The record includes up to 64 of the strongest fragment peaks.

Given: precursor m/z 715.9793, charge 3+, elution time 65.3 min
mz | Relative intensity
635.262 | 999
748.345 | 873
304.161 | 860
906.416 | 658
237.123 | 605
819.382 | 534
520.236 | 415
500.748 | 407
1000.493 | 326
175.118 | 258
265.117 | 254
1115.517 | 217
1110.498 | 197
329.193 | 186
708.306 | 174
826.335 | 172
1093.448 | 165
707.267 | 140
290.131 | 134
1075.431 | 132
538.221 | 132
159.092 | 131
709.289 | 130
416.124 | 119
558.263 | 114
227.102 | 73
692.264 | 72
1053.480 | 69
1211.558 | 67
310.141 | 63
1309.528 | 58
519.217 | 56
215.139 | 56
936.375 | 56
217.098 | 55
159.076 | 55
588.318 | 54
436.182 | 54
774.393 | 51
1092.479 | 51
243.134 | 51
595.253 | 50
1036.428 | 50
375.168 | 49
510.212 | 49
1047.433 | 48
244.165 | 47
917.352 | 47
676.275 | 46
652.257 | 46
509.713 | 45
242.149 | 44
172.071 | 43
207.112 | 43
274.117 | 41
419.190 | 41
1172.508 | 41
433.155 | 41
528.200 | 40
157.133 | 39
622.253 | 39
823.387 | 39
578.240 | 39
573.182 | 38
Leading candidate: TYGNTDGPETGFSAIDTDER
Probability: 99%
Monoisotopic mass: 2144.9134 Da; Share of listed intensity explained: 64%; Cleavages seen: 14 of 19
Identified fragments: 159.08 is int. TG, 172.07 is int. GN, 175.12 is y(1), 227.10 is int. PE, 237.12 is a(2), 265.12 is b(2), 304.16 is y(2), 419.19 is y(3), 436.18 is b(4), 519.22 is b(5)-H2O, 520.24 is y(4), 635.26 is y(5), 652.26 is b(6), 748.35 is y(6), 819.38 is y(7), 906.42 is y(8), 917.35 is b(9)-H2O, 1036.43 is b(10), 1053.48 is y(9), 1075.43 is b(11)-H2O, 1093.45 is b(11), 1110.50 is y(10), 1211.56 is y(11), 1309.53 is b(13)-H2O

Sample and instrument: Species: Homo sapiens. Conditions of this sample: strain: K562; treatment: none (nuclear proteome); extract: nuclear extract, FASP digest; method: label-free, SAX fractionation; fraction: SAX pH 3. Digestion enzyme: trypsin. Which fragmentation method? HCD.